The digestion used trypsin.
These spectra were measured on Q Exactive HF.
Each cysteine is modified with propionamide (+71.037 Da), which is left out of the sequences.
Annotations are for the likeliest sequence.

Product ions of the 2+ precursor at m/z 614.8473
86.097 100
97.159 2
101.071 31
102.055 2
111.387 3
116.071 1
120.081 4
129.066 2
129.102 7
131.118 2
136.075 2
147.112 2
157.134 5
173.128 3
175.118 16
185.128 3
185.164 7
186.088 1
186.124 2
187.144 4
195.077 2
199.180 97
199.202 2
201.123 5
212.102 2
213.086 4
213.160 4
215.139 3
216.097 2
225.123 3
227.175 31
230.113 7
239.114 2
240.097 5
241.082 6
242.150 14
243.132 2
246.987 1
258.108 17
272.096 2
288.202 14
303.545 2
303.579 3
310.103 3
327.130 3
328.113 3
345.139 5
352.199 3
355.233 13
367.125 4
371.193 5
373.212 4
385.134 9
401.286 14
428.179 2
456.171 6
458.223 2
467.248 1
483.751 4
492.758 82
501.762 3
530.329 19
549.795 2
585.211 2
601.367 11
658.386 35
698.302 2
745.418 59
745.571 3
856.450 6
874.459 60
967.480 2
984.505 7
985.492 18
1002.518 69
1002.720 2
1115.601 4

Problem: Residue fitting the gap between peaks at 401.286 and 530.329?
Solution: A difference of 129.043 is observed; it matches glutamate (E), residue mass 129.043.

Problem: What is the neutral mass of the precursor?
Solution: From (m/z − 1.00728) × 2 we get 1227.680 Da.

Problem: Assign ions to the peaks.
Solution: y1 = 175.118, y2 = 288.202, y3 = 401.286, y4 = 530.329, y5 = 601.367, y6 = 658.386, y7 = 745.418, y7++ = 373.212, y8 = 874.459, y9 = 1002.518, y9++ = 501.762, y10 = 1115.601, b2 = 227.175, b3 = 355.233, y8-H2O = 856.450, y9-H2O = 984.505, y9-NH3 = 985.492, y9-H2O++ = 492.758, y10-NH3++ = 549.795, b4-NH3 = 467.248, a2 = 199.180, int. GA = 129.066, int. EI-CO = 215.139, int. SGA = 216.097, int. EI-H2O = 225.123, int. QE-CO = 230.113, int. QE-H2O = 240.097, int. IQ = 242.150, int. EI = 243.132, int. QE = 258.108, int. QES-H2O = 327.130, int. QES = 345.139, int. IQE = 371.193, int. IQES = 458.223, immonium L/I = 86.097, immonium Q = 101.071, immonium E = 102.055

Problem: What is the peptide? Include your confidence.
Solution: IIQESGAEILR (prob. 99%)